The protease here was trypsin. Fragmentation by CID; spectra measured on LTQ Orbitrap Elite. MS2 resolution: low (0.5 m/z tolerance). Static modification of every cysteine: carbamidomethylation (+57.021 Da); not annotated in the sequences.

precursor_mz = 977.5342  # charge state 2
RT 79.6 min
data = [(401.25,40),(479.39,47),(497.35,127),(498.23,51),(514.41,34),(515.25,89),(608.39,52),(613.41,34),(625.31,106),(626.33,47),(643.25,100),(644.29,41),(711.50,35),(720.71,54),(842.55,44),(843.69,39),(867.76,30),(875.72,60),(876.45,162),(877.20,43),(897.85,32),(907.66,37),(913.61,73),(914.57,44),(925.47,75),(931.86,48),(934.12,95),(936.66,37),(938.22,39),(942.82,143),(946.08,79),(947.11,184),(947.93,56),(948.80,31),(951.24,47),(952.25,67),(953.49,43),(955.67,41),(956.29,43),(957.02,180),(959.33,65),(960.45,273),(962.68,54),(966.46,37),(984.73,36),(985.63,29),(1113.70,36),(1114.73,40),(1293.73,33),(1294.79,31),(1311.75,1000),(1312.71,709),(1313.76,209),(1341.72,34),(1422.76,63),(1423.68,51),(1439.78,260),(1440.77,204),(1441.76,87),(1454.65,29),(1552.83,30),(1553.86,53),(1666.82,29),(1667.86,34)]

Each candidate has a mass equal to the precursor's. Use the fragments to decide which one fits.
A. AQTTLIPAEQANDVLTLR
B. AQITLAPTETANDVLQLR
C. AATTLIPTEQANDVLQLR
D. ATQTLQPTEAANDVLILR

Candidate D: ATQTLQPTEAANDVLILR. b and y ions that find a matching peak: 6 for A, 3 for B, 2 for C and 16 for D.

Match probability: 99%
Annotated peaks: 401.25: y3 | 497.35: b5-18 or y4-17 | 514.41: y4 | 515.25: b5 | 613.41: y5 | 625.31: b6-18 | 643.25: b6 | 644.29: b6 iso1 | 842.55: y7 | 913.61: y8 | 914.57: y8 iso1 | 966.46: y9-18 | 984.73: y9 | 985.63: y9 iso1 | 1113.70: y10 | 1293.73: y12-18 | 1311.75: y12 | 1312.71: y12 iso1 | 1341.72: b13 | 1439.78: y13 | 1552.83: y14 | 1553.86: b15 | 1666.82: b16 | 1667.86: b16 iso1